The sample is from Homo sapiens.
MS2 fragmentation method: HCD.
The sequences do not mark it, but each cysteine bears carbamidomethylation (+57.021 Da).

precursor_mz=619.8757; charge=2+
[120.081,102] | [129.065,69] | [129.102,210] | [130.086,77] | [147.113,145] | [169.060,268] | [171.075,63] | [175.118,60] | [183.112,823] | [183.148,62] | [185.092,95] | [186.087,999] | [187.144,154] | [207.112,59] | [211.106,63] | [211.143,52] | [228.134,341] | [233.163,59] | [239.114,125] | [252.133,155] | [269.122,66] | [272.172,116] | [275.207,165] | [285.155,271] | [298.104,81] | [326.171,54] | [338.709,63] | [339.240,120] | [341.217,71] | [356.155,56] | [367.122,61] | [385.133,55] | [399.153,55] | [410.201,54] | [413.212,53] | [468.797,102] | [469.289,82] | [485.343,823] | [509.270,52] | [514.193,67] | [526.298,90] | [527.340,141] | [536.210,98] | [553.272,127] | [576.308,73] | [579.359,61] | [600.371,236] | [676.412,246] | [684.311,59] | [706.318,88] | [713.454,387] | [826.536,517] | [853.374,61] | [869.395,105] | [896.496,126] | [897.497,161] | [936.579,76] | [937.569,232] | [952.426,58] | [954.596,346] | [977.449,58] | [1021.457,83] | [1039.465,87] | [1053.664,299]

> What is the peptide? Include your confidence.
GQVQLIDPIKK, near certain, 99%

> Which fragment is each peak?
y1-H2O (129.10); y1-NH3 (130.09); y1 (147.11); b2-NH3 (169.06); internal PI-CO (183.15); b2 (186.09); internal PI (211.14); internal QV (228.13); y2 (275.21); b3 (285.16); internal IDP (326.17); internal PIK (339.24); internal VQL (341.22); b4 (413.21); y8-H2O++ (468.80); y8-NH3++ (469.29); y4 (485.34); b5-NH3 (509.27); b5 (526.30); y9++ (527.34); y5 (600.37); y6 (713.45); y7 (826.54); y8-H2O (936.58); y8-NH3 (937.57); y8 (954.60); y9 (1053.66)

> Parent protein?
WD repeat-containing protein 20 (WDR20, Q8TBZ3), residues 125 to 135.

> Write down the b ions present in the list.
b2, b3, b4 and b5.